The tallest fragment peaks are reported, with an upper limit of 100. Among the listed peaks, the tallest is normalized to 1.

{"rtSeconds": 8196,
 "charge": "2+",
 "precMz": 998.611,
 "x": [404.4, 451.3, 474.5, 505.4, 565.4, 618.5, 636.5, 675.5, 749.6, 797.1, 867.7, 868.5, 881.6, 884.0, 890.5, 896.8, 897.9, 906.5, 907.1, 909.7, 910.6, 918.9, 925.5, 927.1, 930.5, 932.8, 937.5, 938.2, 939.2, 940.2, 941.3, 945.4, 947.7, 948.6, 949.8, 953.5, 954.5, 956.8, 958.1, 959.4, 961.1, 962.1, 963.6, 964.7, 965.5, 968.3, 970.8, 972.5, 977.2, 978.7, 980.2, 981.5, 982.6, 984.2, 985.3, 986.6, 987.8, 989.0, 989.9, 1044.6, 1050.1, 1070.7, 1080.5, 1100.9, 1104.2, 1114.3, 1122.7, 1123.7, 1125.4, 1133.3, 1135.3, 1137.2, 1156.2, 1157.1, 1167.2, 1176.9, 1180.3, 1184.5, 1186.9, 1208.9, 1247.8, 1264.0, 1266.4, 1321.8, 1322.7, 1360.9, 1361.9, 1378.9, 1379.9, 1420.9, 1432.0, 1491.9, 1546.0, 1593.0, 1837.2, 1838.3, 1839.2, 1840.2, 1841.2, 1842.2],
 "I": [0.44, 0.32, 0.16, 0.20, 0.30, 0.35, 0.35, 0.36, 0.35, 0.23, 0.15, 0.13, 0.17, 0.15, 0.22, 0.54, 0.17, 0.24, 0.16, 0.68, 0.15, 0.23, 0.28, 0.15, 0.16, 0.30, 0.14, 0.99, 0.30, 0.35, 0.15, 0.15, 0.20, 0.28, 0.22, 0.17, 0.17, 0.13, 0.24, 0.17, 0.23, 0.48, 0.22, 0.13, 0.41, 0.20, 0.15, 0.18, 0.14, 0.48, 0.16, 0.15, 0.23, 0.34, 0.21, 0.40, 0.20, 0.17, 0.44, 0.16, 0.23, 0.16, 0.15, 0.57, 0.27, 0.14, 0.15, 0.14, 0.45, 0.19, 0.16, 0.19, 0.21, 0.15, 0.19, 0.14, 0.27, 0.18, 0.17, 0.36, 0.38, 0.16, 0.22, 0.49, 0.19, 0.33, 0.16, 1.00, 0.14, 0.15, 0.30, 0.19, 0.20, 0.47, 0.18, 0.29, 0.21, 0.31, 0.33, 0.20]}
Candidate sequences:
1. [+304.2071]-VTLGPTQVFLANK[+304.2071] - 99%
Modified residues: a TMTpro tag on the N-terminus and a TMTpro tag on K13
Molecular formula: C80[13C]14H156N18[15N]4O24
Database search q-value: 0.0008
From protein: MAX gene-associated protein (MGA, Q8IWI9)
Observed mass: 1995.207 Da
Order not shown by the fragments: P5-V8
Matched peaks: 1378.9 = y10, 1100.9 = b8, 896.8 = y5, 1321.8 = y9, 1593.0 = y12, 989.9 = prec-H2O²⁺, 404.4 = b1, 1247.8 = b9, 675.5 = b4, 749.6 = y4, 636.5 = y3, 618.5 = b3, 1360.9 = b10, 451.3 = y1, 1432.0 = b11, 565.4 = y2, 797.1 = y12²⁺, 1546.0 = b12, 505.4 = b2, 1322.7 = y9 iso1, 1491.9 = y11, 897.9 = y5 iso1, 1379.9 = y10 iso1

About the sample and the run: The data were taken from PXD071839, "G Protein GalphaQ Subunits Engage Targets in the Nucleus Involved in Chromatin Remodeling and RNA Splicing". Sample origin: Homo sapiens. Sample details: strain: HEK293A; material: cells; extract: streptavidin pulldown of biotinylated proteins; multiplexed conditions: Galphaq(Q209L)-TurboID, Galphaq(wild type)-TurboID, TurboID-CaaX control. Proteins were digested with trypsin. Data were collected with CID fragmentation on Orbitrap Fusion. MS2 resolution: low (0.5 m/z tolerance).